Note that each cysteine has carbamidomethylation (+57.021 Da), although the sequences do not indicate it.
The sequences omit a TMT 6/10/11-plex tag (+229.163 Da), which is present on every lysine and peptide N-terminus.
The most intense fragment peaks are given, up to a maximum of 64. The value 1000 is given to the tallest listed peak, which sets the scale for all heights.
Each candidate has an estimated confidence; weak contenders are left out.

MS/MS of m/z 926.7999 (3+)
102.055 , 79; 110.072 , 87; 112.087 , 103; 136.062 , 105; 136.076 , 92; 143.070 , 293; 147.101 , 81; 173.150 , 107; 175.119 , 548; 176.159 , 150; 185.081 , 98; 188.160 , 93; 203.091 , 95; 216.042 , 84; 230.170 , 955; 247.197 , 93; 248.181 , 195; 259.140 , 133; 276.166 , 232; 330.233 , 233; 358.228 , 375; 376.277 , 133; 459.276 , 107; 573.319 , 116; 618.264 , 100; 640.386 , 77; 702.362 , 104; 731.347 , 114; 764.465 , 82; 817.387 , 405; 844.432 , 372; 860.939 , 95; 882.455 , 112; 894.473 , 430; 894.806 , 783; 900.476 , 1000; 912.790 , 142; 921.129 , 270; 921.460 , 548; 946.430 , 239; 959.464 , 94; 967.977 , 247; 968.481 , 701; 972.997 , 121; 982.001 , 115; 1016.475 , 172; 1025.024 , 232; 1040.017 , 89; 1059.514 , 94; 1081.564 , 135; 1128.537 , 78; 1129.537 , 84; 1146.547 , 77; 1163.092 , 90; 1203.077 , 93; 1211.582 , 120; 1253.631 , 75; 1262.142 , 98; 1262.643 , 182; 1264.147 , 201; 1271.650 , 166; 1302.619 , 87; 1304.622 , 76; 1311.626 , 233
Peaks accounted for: 175.119 [y1 +R] | 276.166 [y2 +T] | 618.264 [y4 +Y[Phospho]V] | 731.347 [y5 +I] | 844.432 [y6 +I] | 959.464 [y7 +D] | 1016.475 [y8 +G] | 358.228 [b1 +Q] | 459.276 [b2 +T] | 573.319 [b3 +N] | 702.362 [b4 +E] | 817.387 [b5 +D] | 946.430 [b6 +E] | 1059.514 [b7 +L] | 1146.547 [b8 +S] | 967.977 [b13^2] | 259.140 [y2-NH3] | 1128.537 [b8-H2O] | 330.233 [a1] | 921.129 [prec-NH3^3] | 102.055 [Imm-E] | 112.087 [Imm-R-NH3] | 136.076 [Imm-Y] | 216.042 [Imm-Y(ph)] | 230.170 [intact tag] | 921.460 [prec-NH3^3 M+1] | 1129.537 [b8-H2O M+1]
ID: QTNEDELSVCKGDIIY[Phospho]VTR
Estimated probability: 99%
Other candidates: none
PTMs: phosphorylation on Y16 | Calculated monoisotopic mass: 2777.3713 Da | Mass error: +2.4 ppm | Share of listed intensity explained: 46% | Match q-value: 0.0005 | Neutral mass: 2777.378 Da | Order not shown by the fragments: V9-K11, Y16-V17

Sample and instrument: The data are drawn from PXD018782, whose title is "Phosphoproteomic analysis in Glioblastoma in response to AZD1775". Source organism: Homo sapiens. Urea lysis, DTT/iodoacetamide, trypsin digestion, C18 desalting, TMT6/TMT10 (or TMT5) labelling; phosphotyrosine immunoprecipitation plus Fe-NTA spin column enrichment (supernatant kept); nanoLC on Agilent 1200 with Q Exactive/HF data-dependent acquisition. Experimental condition: strain: patient-derived xenograft line GBM84; material: glioblastoma xenograft tumour tissue; health: glioblastoma; method: TMT10plex labelling. The enzyme used for digestion was trypsin. Precursor fragmentation: HCD.